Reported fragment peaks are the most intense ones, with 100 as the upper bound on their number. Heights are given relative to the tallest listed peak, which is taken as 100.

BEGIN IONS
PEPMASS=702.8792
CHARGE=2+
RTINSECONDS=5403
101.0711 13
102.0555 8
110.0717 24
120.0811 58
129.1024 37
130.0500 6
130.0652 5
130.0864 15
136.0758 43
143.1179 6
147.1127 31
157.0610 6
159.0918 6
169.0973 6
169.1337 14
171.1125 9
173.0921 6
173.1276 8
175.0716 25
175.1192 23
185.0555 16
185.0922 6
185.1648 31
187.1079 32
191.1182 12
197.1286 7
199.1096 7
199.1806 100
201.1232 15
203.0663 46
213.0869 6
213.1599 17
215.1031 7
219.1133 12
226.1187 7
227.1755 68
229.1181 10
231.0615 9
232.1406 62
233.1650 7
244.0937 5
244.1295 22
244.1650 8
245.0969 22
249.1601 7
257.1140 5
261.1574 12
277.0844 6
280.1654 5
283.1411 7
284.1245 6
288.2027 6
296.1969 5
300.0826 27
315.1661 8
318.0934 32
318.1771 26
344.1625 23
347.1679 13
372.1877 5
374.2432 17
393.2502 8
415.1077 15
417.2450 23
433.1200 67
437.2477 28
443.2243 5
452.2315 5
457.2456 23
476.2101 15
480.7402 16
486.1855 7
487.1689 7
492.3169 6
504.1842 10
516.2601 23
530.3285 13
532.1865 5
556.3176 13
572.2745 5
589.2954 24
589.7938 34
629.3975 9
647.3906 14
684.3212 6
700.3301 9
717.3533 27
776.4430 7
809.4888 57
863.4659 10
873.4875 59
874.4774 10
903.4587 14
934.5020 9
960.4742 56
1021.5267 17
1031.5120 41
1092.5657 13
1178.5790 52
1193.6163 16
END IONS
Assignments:
- 175.12: y(1) +R
- 232.14: y(2) +G
- 347.17: y(3) +D
- 476.21: y(4) +E
- 589.30: y(5) +L
- 717.35: y(6) +Q
- 903.46: y(7) +K[+58.0055]
- 452.23: y(7)(2+)
- 960.47: y(8) +G
- 480.74: y(8)(2+)
- 1031.51: y(9) +A
- 516.26: y(9)(2+)
- 1178.58: y(10) +F
- 589.79: y(10)(2+)
- 227.18: b(2) +LI
- 374.24: b(3) +F
- 700.33: y(6)-NH3
- 443.22: y(7)-H2O(2+)
- 199.18: a(2)
- 315.17: AGK[+58.0055] internal
- 372.19: GK[+58.0055]Q internal
- 101.07: imm(Q)
- 102.06: imm(E)
- 120.08: imm(F)
Rank 1: LIFAGK[+58.0055]QLEDGR [0.75]

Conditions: Species listed for the study: Caenorhabditis elegans and Homo sapiens. Proteins were cut into peptides with trypsin. Acquisition: HCD on Q Exactive HF.